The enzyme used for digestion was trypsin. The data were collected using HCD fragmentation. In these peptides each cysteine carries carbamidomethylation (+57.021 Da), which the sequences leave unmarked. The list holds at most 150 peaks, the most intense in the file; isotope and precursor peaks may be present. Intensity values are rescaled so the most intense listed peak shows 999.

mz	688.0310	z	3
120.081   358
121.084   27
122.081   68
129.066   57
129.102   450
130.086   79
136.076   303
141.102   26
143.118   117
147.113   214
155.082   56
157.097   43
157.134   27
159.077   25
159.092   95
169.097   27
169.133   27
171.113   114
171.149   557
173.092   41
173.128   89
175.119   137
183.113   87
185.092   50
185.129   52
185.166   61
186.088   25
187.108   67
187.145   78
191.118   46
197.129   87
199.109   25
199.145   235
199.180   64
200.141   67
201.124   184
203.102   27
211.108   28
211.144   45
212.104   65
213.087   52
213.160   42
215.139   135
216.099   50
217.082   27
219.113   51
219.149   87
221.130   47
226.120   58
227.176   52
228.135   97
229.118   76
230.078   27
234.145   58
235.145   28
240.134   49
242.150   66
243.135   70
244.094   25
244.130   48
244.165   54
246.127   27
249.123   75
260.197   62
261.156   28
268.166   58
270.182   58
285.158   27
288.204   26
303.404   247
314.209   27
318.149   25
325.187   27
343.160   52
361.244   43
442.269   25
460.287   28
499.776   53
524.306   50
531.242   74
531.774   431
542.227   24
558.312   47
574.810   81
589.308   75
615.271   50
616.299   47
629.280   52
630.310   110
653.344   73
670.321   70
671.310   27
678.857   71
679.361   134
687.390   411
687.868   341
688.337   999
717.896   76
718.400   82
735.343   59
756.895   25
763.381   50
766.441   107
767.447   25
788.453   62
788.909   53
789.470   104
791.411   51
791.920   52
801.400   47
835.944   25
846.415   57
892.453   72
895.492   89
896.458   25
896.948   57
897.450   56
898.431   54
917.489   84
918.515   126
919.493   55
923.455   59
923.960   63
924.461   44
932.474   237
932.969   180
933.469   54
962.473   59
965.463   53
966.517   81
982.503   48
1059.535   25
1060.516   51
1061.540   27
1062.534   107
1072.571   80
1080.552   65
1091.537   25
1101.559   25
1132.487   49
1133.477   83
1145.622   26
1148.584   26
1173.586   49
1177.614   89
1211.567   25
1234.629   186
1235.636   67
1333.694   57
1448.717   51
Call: VVATDKDVGPNAELEYTIK
Confidence: near certain
Modified residues: none
Calculated monoisotopic mass: 2061.0630 Da
Error: +4.0 ppm
Share of listed intensity explained: 34%
Bond coverage: 17 of 18
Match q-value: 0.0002
Precursor neutral mass: 2061.071 Da
Residues whose order the peaks leave open: none
Fragment ions: y1-H2O 129.10, y1-NH3 130.09, imm(Y) 136.08, y1 147.11, a2 171.15, b2 199.15, y2 260.20, b3 270.18, y3 361.24, y4 524.31, y9-H2O²⁺ 531.77, y10²⁺ 589.31, y5 653.34, y6 766.44, y6 13C 767.45, y14²⁺ 788.91, y15²⁺ 846.42, y7 895.49, y16²⁺ 896.95, y16²⁺ 13C 897.45, y17-H2O²⁺ 923.46, y17-H2O²⁺ 13C 923.96, y17-H2O²⁺ 13C2 924.46, y17²⁺ 932.47, y17²⁺ 13C 932.97, y17²⁺ 13C2 933.47, y8 966.52, b10 982.50, y9-H2O 1062.53, y9 1080.55, y10 1177.61, y11 1234.63, y11 13C 1235.64, y12 1333.69, y13 1448.72